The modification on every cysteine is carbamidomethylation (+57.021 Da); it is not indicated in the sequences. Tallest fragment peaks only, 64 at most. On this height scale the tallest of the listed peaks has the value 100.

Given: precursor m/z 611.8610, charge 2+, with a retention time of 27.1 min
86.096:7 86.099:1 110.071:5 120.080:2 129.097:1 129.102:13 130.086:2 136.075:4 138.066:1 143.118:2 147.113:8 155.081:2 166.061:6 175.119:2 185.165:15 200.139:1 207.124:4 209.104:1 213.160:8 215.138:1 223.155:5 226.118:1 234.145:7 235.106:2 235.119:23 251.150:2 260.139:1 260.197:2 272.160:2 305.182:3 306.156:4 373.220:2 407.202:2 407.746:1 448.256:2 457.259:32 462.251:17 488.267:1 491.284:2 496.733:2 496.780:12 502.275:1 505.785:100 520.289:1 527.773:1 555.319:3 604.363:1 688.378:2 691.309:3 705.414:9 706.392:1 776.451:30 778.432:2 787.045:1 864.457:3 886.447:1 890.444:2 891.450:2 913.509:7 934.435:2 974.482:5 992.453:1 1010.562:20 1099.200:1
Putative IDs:
  IVPHATLSVASK	high, 99%
Modifications: none; Explained intensity: 78%; Precursor neutral mass: 1221.707 Da; Residues the ladder does not order: S8-V9
Fragment annotation: 86.096 imm(L/I), 110.071 imm(H), 129.102 y1-H2O, 130.086 y1-NH3, 147.113 y1, 185.165 a2, 207.124 internal PH-CO, 209.104 internal HA, 213.160 b2, 215.138 internal TL, 234.145 y2, 235.119 internal PH, 305.182 y3, 306.156 internal PHA, 407.202 internal PHAT, 448.256 y9-H2O^2+, 457.259 y9^2+, 491.284 y5, 496.780 y10-H2O^2+, 505.785 y10^2+, 520.289 internal PHATL, 555.319 y11^2+, 604.363 y6, 705.414 y7, 776.451 y8, 913.509 y9, 1010.562 y10

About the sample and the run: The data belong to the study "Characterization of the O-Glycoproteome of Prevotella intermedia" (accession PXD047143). Origin (species): Prevotella intermedia ATCC 25611 = DSM 20706. Recorded for this sample: strain: ATCC 25611. Peptides were generated by digestion with trypsin. Acquisition instrument: Orbitrap Fusion Lumos.